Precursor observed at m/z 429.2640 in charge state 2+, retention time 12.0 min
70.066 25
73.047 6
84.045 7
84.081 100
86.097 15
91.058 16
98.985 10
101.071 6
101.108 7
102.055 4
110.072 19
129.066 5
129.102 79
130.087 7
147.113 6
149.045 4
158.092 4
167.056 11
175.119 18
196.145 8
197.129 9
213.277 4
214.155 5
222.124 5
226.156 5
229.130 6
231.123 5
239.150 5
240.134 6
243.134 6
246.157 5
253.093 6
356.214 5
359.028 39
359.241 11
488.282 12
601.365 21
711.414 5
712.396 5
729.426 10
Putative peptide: KQIEIAR, probability 99%
Intensity explained: 48% | Cleavages seen: 6 of 6 | Protein match: Argininosuccinate synthase (argG, A0A1I7NT45) | Location: 108-114
Labelled peaks:
70.066 25 ?
73.047 6 ?
84.045 7 E-H2O immonium
84.081 100 K-NH3 immonium
86.097 15 L/I immonium
91.058 16 ?
98.985 10 ?
101.071 6 Q immonium
101.108 7 a1
102.055 4 E immonium
110.072 19 ?
129.066 5 ?
129.102 79 ?
130.087 7 ?
147.113 6 ?
149.045 4 ?
158.092 4 y1-NH3
167.056 11 ?
175.119 18 y1
196.145 8 ?
197.129 9 ?
213.277 4 ?
214.155 5 ?
222.124 5 ?
226.156 5 ?
229.130 6 y2-NH3
231.123 5 ?
239.150 5 b2-H2O
240.134 6 b2-NH3
243.134 6 ?
246.157 5 y2
253.093 6 ?
356.214 5 y6-H2O(2+)
359.028 39 ?
359.241 11 y3
488.282 12 y4
601.365 21 y5
711.414 5 y6-H2O
712.396 5 y6-NH3
729.426 10 y6

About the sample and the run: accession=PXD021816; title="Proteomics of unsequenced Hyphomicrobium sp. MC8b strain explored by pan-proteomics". The sample is from Hyphomicrobium sp. MC8b. Recorded for this sample: strain: MC8b; material: cells; medium: mineral minimal medium; time: exponential phase; genome: PRJEB40967. The protein sample was treated with trypsin for digestion. Recorded on Q Exactive HF.